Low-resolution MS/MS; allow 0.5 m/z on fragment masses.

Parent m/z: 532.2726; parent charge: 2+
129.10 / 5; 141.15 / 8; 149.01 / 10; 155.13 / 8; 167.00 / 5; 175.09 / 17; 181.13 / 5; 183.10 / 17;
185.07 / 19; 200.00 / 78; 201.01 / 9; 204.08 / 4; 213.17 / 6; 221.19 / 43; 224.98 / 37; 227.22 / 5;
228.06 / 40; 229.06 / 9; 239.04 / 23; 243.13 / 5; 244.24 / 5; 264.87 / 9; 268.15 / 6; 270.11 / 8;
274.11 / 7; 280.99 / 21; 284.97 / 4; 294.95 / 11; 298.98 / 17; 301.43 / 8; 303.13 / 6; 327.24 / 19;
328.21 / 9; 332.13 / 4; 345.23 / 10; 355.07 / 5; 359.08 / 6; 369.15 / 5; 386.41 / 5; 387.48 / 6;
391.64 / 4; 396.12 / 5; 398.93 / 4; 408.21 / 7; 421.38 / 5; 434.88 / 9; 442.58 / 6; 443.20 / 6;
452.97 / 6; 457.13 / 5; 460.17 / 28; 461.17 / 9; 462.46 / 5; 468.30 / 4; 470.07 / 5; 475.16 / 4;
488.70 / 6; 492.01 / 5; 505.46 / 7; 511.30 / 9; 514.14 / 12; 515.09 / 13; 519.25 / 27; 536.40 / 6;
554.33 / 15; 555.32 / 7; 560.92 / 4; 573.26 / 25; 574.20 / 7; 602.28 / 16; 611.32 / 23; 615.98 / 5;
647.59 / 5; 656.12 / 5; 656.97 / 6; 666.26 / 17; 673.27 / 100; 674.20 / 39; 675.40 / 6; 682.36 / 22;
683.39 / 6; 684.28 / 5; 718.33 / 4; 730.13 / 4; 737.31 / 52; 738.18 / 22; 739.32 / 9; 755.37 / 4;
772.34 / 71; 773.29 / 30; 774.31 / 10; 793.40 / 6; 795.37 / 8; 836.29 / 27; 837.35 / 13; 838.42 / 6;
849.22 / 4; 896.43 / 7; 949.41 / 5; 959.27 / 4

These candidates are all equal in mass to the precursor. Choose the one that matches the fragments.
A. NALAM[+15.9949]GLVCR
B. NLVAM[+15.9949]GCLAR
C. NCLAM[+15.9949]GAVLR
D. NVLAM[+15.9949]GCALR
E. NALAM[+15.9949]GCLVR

The answer is NLVAM[+15.9949]GCLAR, option B. Compare the matched b and y ions: 6 for A, 13 for B, 6 for C, 11 for D and 7 for E.

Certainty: very strong, 99%
Fragment annotation:
* 175.09 = y1
* 200.00 = a2
* 228.06 = b2
* 327.24 = b3
* 519.25 = y5
* 602.28 = b6
* 666.26 = y6
* 737.31 = y7
* 738.18 = y7 M+1
* 836.29 = y8
* 837.35 = y8 M+1
* 949.41 = y9